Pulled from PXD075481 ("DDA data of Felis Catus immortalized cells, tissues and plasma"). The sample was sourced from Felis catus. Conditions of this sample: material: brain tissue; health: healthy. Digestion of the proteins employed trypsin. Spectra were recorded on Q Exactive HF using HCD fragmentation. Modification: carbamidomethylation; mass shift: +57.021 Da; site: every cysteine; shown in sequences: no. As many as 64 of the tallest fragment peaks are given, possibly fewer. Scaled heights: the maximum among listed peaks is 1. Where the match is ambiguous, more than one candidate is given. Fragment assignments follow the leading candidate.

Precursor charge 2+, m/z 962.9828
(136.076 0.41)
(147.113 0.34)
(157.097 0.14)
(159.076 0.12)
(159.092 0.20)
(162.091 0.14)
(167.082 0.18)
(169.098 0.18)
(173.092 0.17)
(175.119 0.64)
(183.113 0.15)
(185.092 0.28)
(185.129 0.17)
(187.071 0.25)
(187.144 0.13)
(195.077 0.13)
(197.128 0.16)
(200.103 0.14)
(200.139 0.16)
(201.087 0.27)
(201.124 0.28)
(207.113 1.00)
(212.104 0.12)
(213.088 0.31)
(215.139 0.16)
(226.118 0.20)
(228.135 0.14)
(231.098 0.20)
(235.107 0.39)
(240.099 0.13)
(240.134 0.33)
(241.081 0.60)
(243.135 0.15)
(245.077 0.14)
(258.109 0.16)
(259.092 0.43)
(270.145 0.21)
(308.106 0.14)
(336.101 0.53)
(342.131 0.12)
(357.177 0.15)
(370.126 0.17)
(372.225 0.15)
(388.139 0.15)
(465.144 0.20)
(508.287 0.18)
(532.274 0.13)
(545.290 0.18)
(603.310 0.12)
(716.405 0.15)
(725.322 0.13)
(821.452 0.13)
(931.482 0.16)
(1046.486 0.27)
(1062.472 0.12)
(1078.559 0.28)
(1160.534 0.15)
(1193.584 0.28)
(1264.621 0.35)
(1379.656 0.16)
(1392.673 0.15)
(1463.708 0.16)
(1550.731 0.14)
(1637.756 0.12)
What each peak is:
175.12,y1 +R
532.27,y4 +ELD
603.31,y5 +A
716.41,y6 +L
931.48,y8 +SQ
1078.56,y9 +F
1193.58,y10 +D
1264.62,y11 +A
1392.67,y12 +Q
1463.71,y13 +A
1550.73,y14 +S
1637.76,y15 +S
270.15,b3-H2O
357.18,b4-H2O
Rank 1: SSLSSAQADFSQLAELDR
Assignment confidence: secure
PTMs: none
Formula: C80H129N23O32
Mass error: +17.5 ppm
Matched intensity: 21%
Cleavages seen: 12 of 17
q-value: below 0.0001
From protein: Spectrin alpha, non-erythrocytic 1 (SPTAN1, A0ABI8AFI9)
Species: Felis catus
Observed mass: 1923.951 Da